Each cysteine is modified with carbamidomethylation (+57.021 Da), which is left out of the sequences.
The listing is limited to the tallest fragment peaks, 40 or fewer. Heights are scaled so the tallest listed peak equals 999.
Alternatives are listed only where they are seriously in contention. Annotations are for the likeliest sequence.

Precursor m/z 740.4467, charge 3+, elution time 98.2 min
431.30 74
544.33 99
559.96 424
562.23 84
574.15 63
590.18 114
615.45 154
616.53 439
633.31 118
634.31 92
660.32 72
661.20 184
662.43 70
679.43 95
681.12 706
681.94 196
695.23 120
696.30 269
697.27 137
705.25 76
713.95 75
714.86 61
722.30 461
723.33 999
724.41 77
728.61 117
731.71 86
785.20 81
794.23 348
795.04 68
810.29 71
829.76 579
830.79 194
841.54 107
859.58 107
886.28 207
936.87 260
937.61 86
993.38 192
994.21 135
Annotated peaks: {"431.30": "b4-H2O", "544.33": "b5-H2O", "559.96": "y10++", "562.23": "b5", "615.45": "b6-H2O", "616.53": "y11++", "633.31": "b6", "681.12": "y12++", "728.61": "y13-H2O++ or b7-H2O", "785.20": "y14-H2O++", "794.23": "y14++", "829.76": "y15++", "841.54": "b8-H2O", "859.58": "b8", "886.28": "y16++", "936.87": "y17++", "993.38": "y18++"}
First choice: AYITIALLEIPLTVTHPVVR, 90%
Calculated monoisotopic mass: 2218.3089 Da
Bonds covered: 8 of 19
Protein: Alpha-2-macroglobulin (A2M, P01023)
Organism: Homo sapiens
Cleavage: one end was not made by the enzyme
Order taken from the database: A1-Y2, P11-R20

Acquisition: The sample under study is from Homo sapiens. Conditions of this sample: material: blood serum. The peptides come from proteins digested with trypsin. Acquisition was done on LTQ Orbitrap Velos. The fragment scans are low resolution (about ±0.5 m/z).